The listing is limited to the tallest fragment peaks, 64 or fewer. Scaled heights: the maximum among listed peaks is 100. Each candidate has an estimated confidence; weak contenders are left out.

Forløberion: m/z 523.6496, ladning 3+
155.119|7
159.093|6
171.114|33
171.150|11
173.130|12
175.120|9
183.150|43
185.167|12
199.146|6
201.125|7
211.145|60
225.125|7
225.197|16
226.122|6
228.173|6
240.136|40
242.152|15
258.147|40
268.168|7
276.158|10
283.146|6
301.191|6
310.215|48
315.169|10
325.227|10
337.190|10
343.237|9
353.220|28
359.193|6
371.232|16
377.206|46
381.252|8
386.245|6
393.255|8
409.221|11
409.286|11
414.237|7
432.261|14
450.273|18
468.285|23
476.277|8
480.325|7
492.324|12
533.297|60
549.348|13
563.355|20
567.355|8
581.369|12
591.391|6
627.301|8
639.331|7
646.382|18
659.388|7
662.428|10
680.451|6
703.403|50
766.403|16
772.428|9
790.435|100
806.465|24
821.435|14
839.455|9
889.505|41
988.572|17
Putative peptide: VASIPIVVSGIGVTEK
How sure: very high, 99%
Runners-up: nothing close
Modifications: none
Elemental formula: C71H125N17O22
Calculated monoisotopic mass: 1567.9185 Da
Error: +5.4 ppm
Intensity explained: 72%
Cleavages seen: 13 of 15
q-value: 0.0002
Protein match: Perilipin (692833, Q2F665)
Protein positions: 18-33
Observed mass: 1567.927 Da
Order not shown by the fragments: V1-A2, E15-K16
Identified fragments:
b2+ 171.11
VV-CO internal 171.15
SI-CO internal 173.13
IP-CO internal 183.15
VV internal 199.15
SI internal 201.13
IP internal 211.15
b3-H2O+ 240.14
b3+ 258.15
y2+ 276.16
PIV internal 310.22
SGIG internal 315.17
a4+ 343.24
b4-H2O+ 353.22
y3-H2O+ 359.19
b4+ 371.23
y3+ 377.21
PIVV internal 409.29
b5-H2O+ 450.27
b5+ 468.29
y4+ 476.28
y5+ 533.30
b6-H2O+ 563.36
b6+ 581.37
y6+ 646.38
b7-H2O+ 662.43
y7+ 703.40
y8-H2O+ 772.43
y8+ 790.44
y9+ 889.51
y10+ 988.57

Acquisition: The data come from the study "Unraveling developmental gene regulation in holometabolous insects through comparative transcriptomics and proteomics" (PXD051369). Organism of origin: Bombyx mori. The sample: material: whole animal; time: egg, freshly laid (white); stage: egg. Enzymatic digestion was performed using trypsin. Recorded with HCD fragmentation (instrument: Orbitrap Exploris 480).